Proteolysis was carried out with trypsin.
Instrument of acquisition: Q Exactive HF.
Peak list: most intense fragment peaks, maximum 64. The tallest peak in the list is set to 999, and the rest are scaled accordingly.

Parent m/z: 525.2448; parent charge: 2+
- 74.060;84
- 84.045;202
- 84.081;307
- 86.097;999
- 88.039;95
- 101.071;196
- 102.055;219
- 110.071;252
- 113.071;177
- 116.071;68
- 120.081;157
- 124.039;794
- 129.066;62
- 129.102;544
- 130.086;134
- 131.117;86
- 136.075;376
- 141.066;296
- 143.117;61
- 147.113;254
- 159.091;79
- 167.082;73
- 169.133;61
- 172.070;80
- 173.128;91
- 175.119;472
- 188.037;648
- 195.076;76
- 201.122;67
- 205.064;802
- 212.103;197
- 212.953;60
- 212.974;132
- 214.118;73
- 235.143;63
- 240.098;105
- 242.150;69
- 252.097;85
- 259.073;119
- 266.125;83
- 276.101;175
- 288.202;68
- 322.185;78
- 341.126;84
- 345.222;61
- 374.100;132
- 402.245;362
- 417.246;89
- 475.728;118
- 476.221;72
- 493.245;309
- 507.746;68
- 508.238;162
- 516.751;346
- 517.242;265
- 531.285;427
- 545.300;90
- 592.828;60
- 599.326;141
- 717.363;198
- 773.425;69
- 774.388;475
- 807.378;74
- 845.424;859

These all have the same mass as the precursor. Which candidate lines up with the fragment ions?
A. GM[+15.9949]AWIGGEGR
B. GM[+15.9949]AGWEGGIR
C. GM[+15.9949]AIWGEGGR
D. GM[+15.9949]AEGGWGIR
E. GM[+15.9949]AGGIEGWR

Answer: B, GM[+15.9949]AGWEGGIR. Matches (b and y ions) = 5 for A, 10 for B, 5 for C, 7 for D and 6 for E.

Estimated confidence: 99%
Fragment ions: 175.119: y1, 288.202: y2, 345.222: y3, 402.245: y4, 531.285: y5, 717.363: y6, 774.388: y7, 845.424: y8, 205.064: b2, 276.101: b3, 141.066: b2-CH4SO, 212.103: b3-CH4SO, 493.245: precursor-CH4SO^2+, 84.045: imm E-H2O, 86.097: imm L/I, 102.055: imm E, 159.091: imm W